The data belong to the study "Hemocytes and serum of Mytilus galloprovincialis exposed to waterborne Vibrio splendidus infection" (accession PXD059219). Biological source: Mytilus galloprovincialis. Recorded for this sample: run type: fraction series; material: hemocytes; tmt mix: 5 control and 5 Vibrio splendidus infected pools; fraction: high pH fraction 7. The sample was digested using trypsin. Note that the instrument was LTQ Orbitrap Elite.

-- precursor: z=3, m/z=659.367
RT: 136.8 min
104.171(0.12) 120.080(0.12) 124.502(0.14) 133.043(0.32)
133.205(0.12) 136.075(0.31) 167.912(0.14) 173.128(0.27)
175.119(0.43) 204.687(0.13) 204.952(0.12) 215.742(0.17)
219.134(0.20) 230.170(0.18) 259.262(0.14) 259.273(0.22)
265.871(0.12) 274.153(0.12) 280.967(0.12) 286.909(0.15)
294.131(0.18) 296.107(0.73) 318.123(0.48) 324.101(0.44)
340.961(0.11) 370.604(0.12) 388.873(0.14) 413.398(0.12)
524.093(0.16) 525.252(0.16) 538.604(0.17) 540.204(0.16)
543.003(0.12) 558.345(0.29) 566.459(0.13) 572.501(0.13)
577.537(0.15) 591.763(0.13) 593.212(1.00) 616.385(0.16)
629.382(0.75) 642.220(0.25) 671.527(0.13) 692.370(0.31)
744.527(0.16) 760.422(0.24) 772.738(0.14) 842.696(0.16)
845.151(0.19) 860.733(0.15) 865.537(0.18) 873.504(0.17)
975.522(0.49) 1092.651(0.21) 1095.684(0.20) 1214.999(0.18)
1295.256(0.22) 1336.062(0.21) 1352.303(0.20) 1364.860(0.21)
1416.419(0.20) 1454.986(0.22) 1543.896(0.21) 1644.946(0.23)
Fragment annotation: 175.119 -> y1 +R, 692.370 -> y6, 975.522 -> y9 +PSV, 558.345 -> b3 +(tmt)-TNL, 629.382 -> b4 +A, 760.422 -> b5 +M, 873.504 -> b6 +L, 136.075 -> Y immonium, 230.170 -> whole tag
Interpretation: (tmt)-TNLAMLQPSVPGYTVR
Est. probability: 0.90
Modified residues: a TMT 6/10/11-plex tag on the N-terminus
Theoretical neutral mass: 1975.0764 Da
Share of listed intensity explained: 22%
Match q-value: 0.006
Protein: phosphoenolpyruvate carboxykinase (GTP) (MGAL_10B018446, A0A8B6CG53)
Organism: Mytilus galloprovincialis